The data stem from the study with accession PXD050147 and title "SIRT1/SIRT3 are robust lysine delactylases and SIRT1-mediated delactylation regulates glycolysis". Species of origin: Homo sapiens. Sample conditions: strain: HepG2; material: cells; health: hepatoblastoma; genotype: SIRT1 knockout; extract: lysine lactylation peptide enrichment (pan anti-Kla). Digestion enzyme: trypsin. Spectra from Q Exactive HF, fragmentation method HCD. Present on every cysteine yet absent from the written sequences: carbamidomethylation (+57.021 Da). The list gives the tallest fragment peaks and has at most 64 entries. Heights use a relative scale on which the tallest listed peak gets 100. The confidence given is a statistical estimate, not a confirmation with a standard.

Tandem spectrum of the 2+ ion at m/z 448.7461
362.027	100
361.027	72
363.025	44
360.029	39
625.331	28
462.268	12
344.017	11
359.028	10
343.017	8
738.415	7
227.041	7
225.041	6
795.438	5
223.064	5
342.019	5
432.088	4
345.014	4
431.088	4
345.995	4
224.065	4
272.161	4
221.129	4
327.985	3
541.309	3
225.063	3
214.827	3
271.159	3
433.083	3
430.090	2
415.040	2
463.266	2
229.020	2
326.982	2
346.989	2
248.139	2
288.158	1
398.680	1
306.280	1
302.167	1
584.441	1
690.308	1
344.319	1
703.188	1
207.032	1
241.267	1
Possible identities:
1. TGLYSK[+72.0211]R (tentative)
Labelled peaks: 625.331 -> y4 | 462.268 -> y3 | 738.415 -> y5 | 795.438 -> y6 | 272.161 -> b3